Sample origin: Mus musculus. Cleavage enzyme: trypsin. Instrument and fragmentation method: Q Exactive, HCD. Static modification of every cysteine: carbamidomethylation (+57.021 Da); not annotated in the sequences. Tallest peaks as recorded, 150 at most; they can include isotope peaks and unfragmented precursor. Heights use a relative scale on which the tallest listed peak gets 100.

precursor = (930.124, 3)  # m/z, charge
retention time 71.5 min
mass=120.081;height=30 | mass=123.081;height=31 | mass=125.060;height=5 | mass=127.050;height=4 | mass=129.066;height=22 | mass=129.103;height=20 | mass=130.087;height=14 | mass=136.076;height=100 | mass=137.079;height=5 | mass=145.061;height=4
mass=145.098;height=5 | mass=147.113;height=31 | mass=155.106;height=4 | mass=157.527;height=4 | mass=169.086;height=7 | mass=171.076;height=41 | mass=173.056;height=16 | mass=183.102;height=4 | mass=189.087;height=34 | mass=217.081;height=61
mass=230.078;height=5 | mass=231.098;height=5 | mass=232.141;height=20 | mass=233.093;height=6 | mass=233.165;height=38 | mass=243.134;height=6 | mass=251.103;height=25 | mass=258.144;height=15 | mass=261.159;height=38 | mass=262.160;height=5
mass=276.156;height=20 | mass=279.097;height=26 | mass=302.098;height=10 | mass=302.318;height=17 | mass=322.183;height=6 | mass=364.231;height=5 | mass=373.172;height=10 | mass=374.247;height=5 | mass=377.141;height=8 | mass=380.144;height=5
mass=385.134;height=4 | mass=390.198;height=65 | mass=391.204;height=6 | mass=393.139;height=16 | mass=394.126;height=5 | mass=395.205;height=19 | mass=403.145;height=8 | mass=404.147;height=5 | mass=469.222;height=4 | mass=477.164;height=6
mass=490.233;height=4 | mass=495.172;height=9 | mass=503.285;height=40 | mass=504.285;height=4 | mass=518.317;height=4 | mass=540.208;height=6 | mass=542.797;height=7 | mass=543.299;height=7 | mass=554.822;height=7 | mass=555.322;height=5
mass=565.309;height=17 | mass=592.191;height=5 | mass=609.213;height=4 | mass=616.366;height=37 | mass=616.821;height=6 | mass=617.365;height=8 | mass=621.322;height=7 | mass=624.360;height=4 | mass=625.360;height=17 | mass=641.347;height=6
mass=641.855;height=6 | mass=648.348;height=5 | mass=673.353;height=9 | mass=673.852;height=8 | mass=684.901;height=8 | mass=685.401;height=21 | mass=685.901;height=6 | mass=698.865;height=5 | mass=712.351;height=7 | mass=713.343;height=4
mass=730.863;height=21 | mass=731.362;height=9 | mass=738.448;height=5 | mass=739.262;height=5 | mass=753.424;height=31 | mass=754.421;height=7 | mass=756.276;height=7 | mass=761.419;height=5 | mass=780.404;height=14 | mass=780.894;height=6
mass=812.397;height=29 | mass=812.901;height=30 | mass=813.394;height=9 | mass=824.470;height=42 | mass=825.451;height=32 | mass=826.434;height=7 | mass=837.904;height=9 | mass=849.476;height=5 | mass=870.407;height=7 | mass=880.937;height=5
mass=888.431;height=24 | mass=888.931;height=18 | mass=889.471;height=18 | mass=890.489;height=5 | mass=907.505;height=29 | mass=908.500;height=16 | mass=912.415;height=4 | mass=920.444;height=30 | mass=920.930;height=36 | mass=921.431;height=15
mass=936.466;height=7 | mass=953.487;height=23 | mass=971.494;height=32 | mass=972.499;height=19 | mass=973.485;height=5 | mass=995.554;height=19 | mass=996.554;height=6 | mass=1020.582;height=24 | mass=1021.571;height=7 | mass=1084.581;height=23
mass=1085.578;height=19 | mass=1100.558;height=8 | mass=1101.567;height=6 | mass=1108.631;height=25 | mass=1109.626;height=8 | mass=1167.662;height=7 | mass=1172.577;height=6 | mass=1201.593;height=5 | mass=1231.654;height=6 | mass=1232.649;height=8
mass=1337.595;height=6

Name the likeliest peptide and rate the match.
1. FNTFTIPKTDYDNFLM[Oxidation]AHLINEK: very strong, 99%

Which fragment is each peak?
imm. Y at 136.076 | y3 at 390.198 | y7 at 824.470 | y4 at 503.285 | y5 at 616.366 | y8 at 971.494 | y1 at 147.113 | y6 at 753.424 | y15^2+ at 920.444 | imm. F at 120.081 | y13^2+ isotope at 812.901 | y8-CH4SO at 907.505 | y13^2+ at 812.397 | y9-CH4SO at 1020.582 | y15-CH4SO^2+ at 888.431 | y9 at 1084.581 | y8-H2O at 953.487 | y12^2+ at 730.863 | y1-H2O at 129.103 | y2 at 276.156 | y8 isotope at 972.499 | y9 isotope at 1085.578 | y15-CH4SO^2+ isotope at 888.931 | y8-CH4SO isotope at 908.500 | int(YDN) at 393.139 | y2-H2O at 258.144 | y1-NH3 at 130.087 | y3-NH3 at 373.172 | y12^2+ isotope at 731.362 | y11^2+ at 673.353 | int(TDYD) at 495.172 | y5 isotope at 617.365 | y11^2+ isotope at 673.852 | y10 isotope at 1232.649 | y6 isotope at 754.421 | y9^2+ at 542.797 | y9^2+ isotope at 543.299 | y10 at 1231.654 | y11-CH4SO^2+ isotope at 641.855 | y3 isotope at 391.204 | y11-CH4SO^2+ at 641.347 | int(YDNF) at 540.208 | int(TDY) at 380.144 | int(DYD) at 394.126 | imm. Y isotope at 137.079 | y12-CH4SO^2+ at 698.865 | int(DNFL) at 490.233 | y4 isotope at 504.285 | b12-H2O^2+ at 713.343 | int(LM[Oxidation]AH) at 469.222

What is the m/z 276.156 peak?
m/z 276.156 corresponds to y2, i.e. the last 2 residues (EK), charge 1+.

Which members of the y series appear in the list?
y1, y2, y3, y4, y5, y6, y7, y8, y9, y10, y11, y12, y13 and y15.